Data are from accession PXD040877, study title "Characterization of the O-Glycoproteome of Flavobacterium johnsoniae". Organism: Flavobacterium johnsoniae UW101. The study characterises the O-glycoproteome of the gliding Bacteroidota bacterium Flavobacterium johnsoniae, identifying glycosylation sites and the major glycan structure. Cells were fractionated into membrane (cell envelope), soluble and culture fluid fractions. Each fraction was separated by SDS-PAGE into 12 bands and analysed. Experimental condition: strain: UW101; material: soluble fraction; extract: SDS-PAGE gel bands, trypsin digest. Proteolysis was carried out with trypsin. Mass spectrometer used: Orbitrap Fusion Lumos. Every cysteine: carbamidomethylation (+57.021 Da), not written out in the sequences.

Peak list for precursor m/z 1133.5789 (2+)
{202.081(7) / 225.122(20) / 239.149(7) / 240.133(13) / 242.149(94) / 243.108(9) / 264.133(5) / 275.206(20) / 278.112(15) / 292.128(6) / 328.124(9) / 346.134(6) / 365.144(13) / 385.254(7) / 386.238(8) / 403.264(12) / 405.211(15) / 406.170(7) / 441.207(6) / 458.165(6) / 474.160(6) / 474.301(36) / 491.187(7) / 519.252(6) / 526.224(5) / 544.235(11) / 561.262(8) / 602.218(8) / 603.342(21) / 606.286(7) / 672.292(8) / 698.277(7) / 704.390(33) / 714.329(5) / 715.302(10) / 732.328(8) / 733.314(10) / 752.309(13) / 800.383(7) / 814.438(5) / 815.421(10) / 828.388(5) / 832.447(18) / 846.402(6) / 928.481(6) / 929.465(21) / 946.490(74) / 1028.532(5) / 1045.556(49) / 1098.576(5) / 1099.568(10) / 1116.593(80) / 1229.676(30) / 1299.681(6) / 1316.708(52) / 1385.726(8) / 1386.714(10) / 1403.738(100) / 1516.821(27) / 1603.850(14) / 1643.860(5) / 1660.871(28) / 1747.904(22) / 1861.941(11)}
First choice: LQYNSGSISSLAVNQTEAQKK - 0.99
Modified residues: none
Elemental formula: C96H160N28O35
Intensity explained: 87%
Bonds covered: 18 of 20
Organism: Flavobacterium johnsoniae
Ion assignments: internal NS = 202.081, b2-NH3 = 225.122, b2 = 242.149, internal NQ = 243.108, internal QY-CO = 264.133, y2 = 275.206, internal YN = 278.112, internal QY = 292.128, internal NSGS = 346.134, internal YNS = 365.144, y3-H2O = 385.254, y3-NH3 = 386.238, y3 = 403.264, b3 = 405.211, internal QYN = 406.170, y4 = 474.301, b4 = 519.252, y5 = 603.342, b5 = 606.286, y6 = 704.390, b7-H2O = 732.328, b7-NH3 = 733.314, y7-H2O = 814.438, y7-NH3 = 815.421, y7 = 832.447, b8-NH3 = 846.402, y8-H2O = 928.481, y8-NH3 = 929.465, y8 = 946.490, y9-NH3 = 1028.532, y9 = 1045.556, y10-H2O = 1098.576, y10-NH3 = 1099.568, y10 = 1116.593, y11 = 1229.676, y12-NH3 = 1299.681, y12 = 1316.708, y13-H2O = 1385.726, y13-NH3 = 1386.714, y13 = 1403.738, y14 = 1516.821, y15 = 1603.850, y16-NH3 = 1643.860, y16 = 1660.871, y17 = 1747.904, y18 = 1861.941